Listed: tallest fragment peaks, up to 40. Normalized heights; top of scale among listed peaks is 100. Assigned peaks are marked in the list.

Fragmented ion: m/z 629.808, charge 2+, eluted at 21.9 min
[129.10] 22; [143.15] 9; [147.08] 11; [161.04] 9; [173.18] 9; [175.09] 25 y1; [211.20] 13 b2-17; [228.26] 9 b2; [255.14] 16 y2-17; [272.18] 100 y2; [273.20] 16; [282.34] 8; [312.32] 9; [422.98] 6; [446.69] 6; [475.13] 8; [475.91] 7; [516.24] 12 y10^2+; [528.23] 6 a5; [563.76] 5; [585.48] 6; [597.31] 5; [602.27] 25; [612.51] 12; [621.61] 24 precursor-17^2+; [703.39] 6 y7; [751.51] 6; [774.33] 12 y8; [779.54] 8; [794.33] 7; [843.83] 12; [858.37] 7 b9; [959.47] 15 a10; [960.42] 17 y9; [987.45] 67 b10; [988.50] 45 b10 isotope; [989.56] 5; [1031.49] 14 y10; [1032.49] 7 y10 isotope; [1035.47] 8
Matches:
1) ARAWAGGMGEPR, almost certain, 99%
Modifications: none | Elemental formula: C53H83N19O15S | Monoisotopic mass: 1257.6037 Da | Bonds covered: 7 of 11 | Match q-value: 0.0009 | From protein: Probable N-acetyltransferase 14 (NAT14, Q8WUY8) | Organism: Homo sapiens | Observed mass: 1257.601 Da | Order not fixed by the main ion series: A1-R2, G6-G9

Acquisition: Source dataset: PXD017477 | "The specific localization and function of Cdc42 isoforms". The sample analysed here came from Homo sapiens. The digestion used trypsin. Which instrument and fragmentation? Orbitrap Fusion and HCD. Low-resolution MS/MS; allow 0.5 m/z on fragment masses.